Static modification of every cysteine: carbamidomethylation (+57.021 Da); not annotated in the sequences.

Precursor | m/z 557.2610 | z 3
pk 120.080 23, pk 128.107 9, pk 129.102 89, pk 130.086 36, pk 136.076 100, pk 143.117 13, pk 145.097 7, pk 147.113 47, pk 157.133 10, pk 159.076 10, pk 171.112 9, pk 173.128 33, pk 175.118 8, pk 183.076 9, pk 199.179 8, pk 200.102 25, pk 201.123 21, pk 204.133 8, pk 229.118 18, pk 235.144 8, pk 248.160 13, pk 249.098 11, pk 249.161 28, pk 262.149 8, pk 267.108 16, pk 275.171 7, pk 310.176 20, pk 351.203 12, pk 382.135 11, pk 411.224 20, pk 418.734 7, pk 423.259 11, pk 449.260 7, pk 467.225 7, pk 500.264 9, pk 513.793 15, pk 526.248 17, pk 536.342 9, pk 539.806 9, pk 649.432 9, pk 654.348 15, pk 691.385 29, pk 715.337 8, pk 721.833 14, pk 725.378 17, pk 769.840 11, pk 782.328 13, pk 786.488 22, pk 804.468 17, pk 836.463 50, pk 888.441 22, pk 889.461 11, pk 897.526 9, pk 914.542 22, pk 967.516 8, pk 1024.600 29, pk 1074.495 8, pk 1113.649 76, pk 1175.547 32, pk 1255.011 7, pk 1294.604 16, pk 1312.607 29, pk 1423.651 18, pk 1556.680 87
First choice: IDEHTADYAKDYTK (confidence 0.99)
Elemental formula: C73H108N18O27
Calculated monoisotopic mass: 1668.7631 Da
Precursor mass error: -1.2 ppm
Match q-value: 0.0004
Order not fixed by the main ion series: A6-D7
Fragment ions:
pk 120.080 23 "?", pk 128.107 9 "?", pk 129.102 89 "y1-H2O", pk 130.086 36 "y1-NH3", pk 136.076 100 "Y immonium", pk 143.117 13 "?", pk 145.097 7 "?", pk 147.113 47 "y1", pk 157.133 10 "?", pk 159.076 10 "?", pk 171.112 9 "?", pk 173.128 33 "?", pk 175.118 8 "?", pk 183.076 9 "?", pk 199.179 8 "?", pk 200.102 25 "?", pk 201.123 21 "a2", pk 204.133 8 "?", pk 229.118 18 "b2", pk 235.144 8 "?", pk 248.160 13 "y2", pk 249.098 11 "int EH-H2O", pk 249.161 28 "?", pk 262.149 8 "?", pk 267.108 16 "int EH", pk 275.171 7 "?", pk 310.176 20 "?", pk 351.203 12 "?", pk 382.135 11 "int DEH", pk 411.224 20 "y3", pk 418.734 7 "?", pk 423.259 11 "?", pk 449.260 7 "?", pk 467.225 7 "?", pk 500.264 9 "?", pk 513.793 15 "?", pk 526.248 17 "y4", pk 536.342 9 "?", pk 539.806 9 "?", pk 649.432 9 "?", pk 654.348 15 "y5", pk 691.385 29 "?", pk 715.337 8 "?", pk 721.833 14 "?", pk 725.378 17 "y6", pk 769.840 11 "y13-H2O²⁺", pk 782.328 13 "b7", pk 786.488 22 "?", pk 804.468 17 "?", pk 836.463 50 "?", pk 888.441 22 "y7", pk 889.461 11 "?", pk 897.526 9 "?", pk 914.542 22 "?", pk 967.516 8 "?", pk 1024.600 29 "?", pk 1074.495 8 "y9", pk 1113.649 76 "?", pk 1175.547 32 "y10", pk 1255.011 7 "?", pk 1294.604 16 "y11-H2O", pk 1312.607 29 "y11", pk 1423.651 18 "y12-H2O", pk 1556.680 87 "y13"

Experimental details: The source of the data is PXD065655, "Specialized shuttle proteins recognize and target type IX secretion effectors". Sample source (organism): Flavobacterium johnsoniae. Experimental condition: strain: CJ1827 (streptomycin-resistant derivative of ATCC 17061); material: cell lysate; medium: Casitone Yeast Extract (CYE); extract: anti-GFP co-immunoprecipitation after DSSO cross-linking. Enzyme used for proteolysis: trypsin. For these measurements the instrument was Q Exactive Plus. These are deconvoluted peaks, so an ion of higher charge, the precursor included, can appear at its 1+ m/z.